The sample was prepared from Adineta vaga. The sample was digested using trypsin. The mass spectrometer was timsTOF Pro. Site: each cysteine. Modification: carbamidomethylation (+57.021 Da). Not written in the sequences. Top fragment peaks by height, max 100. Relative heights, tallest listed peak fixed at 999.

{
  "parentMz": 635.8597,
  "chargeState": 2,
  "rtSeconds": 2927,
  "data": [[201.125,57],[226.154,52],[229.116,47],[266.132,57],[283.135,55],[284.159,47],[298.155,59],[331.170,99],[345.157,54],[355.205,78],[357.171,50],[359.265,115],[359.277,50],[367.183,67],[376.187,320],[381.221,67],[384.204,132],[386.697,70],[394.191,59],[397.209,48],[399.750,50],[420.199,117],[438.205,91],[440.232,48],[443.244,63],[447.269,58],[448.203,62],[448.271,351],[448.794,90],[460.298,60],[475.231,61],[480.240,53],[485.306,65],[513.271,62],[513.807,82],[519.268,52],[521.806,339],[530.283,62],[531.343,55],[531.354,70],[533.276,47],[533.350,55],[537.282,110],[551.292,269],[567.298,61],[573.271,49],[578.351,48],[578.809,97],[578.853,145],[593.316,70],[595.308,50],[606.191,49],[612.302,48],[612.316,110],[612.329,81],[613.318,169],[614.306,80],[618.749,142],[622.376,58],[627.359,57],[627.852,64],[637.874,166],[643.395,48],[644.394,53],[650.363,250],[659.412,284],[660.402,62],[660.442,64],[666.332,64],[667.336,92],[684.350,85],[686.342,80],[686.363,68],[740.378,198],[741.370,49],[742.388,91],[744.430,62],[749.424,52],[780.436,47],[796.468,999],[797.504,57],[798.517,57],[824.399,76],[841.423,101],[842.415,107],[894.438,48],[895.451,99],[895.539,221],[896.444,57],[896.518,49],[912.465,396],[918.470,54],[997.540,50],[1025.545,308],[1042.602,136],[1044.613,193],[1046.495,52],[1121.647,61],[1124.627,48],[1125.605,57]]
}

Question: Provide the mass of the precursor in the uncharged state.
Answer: From (m/z − 1.00728) × 2 we get 1269.705 Da.

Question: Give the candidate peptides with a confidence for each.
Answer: {"DIFVHQTAIVK": "very strong"}

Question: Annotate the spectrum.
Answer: a2 at 201.125; b2 at 229.116; y3 at 359.265; b3 at 376.187; int. FVH at 384.204; y8^2 at 448.271; b9^2 at 513.271; y9^2 at 521.806; y5 at 531.354; y10^2 at 578.351; b5 at 612.316; prec-NH3^2 at 627.359; y6 at 659.412; b6 at 740.378; y7 at 796.468; b7-NH3 at 824.399; b7 at 841.423; b8-H2O at 894.438; y8 at 895.539; b8 at 912.465; b9 at 1025.545; y9 at 1042.602; b10 at 1124.627

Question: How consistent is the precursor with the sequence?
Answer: theoretical_mz=635.8613; error=-2.6 ppm.

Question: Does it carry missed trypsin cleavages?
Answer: Zero.

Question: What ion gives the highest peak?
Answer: The peak at m/z 796.468 is the ion y7, which here means the last 7 residues (HQTAIVK), charge 1+.

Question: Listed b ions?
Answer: b2, b3, b5, b6, b7, b8, b9 and b10.